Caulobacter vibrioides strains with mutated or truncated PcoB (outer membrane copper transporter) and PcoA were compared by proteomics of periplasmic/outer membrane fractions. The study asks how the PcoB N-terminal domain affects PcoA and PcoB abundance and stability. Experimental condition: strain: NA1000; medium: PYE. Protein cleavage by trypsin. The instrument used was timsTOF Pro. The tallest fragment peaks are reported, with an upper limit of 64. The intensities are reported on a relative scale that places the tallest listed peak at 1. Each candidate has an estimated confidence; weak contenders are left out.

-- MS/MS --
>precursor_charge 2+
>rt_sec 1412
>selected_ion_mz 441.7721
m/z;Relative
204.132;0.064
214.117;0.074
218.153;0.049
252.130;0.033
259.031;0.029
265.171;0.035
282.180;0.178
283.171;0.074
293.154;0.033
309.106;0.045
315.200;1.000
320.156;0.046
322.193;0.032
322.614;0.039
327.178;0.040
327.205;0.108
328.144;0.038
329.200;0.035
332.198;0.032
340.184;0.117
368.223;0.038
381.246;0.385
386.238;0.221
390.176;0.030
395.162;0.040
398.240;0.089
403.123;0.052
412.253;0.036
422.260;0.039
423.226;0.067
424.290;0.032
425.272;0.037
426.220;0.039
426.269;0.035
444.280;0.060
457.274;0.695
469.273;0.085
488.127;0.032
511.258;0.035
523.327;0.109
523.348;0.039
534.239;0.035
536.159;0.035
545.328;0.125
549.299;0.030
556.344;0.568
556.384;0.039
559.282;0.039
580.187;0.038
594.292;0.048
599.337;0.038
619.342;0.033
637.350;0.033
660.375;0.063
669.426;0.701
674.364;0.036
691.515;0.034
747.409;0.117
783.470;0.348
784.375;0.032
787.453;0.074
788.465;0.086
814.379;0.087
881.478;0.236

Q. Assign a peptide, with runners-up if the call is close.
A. VNLVAAPAK
Posterior probability: 99%
Runners-up: -

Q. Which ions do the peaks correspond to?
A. 214.117 (b2), 218.153 (y2), 315.200 (y3), 327.205 (b3), 386.238 (y4), 398.240 (int(NLVA)), 426.269 (b4), 457.274 (y5), 556.344 (y6), 669.426 (y7), 783.470 (y8)

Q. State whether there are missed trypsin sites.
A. None present.

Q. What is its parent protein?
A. Flagellar FliL protein (fliL, B8GXB6), residues 185 to 193.

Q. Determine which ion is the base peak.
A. The m/z 315.200 peak is y3, meaning the last 3 residues (PAK), charge 1+.